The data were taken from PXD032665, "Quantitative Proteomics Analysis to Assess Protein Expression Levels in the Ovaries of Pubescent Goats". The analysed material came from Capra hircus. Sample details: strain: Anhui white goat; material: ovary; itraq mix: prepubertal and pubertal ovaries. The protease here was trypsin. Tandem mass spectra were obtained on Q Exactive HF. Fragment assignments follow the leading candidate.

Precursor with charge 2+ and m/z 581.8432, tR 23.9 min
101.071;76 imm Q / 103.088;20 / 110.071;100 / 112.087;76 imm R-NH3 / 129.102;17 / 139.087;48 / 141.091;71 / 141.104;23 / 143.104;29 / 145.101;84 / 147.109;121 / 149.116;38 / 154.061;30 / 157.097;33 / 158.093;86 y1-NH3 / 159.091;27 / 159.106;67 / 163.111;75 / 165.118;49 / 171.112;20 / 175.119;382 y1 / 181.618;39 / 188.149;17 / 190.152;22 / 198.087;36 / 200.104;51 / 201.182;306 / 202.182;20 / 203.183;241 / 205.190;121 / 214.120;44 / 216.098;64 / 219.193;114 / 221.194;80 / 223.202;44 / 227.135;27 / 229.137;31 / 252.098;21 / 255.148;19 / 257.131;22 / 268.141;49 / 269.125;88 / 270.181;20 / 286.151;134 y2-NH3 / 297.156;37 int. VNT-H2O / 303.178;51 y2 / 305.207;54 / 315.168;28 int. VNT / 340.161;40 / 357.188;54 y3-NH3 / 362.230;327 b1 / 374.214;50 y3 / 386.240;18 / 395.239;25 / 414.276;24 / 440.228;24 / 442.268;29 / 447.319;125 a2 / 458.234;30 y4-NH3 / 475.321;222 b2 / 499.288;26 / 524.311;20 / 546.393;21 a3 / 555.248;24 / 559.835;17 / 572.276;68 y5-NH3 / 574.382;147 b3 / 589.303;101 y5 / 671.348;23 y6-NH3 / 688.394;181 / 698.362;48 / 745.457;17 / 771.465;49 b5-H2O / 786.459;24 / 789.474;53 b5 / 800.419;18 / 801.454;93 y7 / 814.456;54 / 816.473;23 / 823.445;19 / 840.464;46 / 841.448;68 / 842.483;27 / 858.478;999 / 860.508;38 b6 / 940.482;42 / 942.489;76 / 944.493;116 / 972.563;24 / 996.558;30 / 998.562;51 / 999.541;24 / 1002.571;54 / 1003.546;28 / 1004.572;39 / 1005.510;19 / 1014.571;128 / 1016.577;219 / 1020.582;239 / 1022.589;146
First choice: (itraq8)-GIVNTAQR
Confidence in the match: 99%
Mods: an iTRAQ 8-plex tag on the N-terminus | Mass error: -4.7 ppm | Matched intensity: 30% | Organism: Capra hircus